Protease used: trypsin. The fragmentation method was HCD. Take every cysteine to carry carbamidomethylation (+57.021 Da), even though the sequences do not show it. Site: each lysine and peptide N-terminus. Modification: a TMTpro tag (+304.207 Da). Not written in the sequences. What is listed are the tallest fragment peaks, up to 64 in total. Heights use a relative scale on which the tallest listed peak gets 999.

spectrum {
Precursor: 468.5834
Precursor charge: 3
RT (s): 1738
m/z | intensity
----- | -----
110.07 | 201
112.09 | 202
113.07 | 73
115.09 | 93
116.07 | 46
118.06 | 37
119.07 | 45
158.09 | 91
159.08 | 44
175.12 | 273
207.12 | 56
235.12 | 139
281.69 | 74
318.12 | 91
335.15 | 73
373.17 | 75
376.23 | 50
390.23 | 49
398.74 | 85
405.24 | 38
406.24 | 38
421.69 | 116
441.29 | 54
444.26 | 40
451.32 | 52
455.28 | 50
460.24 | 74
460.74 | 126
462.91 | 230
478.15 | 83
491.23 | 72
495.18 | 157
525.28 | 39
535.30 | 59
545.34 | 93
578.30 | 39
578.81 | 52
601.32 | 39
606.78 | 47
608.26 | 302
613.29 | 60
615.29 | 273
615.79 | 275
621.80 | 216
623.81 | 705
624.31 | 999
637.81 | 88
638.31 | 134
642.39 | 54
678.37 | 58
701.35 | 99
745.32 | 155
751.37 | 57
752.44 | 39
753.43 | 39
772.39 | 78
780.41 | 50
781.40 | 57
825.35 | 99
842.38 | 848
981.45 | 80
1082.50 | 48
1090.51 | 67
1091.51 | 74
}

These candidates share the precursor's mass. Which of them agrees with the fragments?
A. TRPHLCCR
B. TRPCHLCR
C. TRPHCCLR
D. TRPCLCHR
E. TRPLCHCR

TRPHLCCR, listed as A. Totals of matched b and y ions: 12 for A, 8 for B, 8 for C, 6 for D and 8 for E.

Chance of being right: 99%
Assignments: imm H 110.07, imm R-NH3 112.09, y1-NH3 158.09, y1 175.12, PH-CO internal 207.12, PH internal 235.12, b2++ 281.69, y2-NH3 318.12, y2 335.15, y5++ 373.17, b4-NH3++ 390.23, b4++ 398.74, y6++ 421.69, b5++ 455.28, precursor-NH3+++ 462.91, y3-NH3 478.15, y7-NH3++ 491.23, y3 495.18, b6++ 535.30, b2-NH3 545.34, y4 608.26, b3-NH3 642.39, y5 745.32, y6-NH3 825.35, y6 842.38, y7-NH3 981.45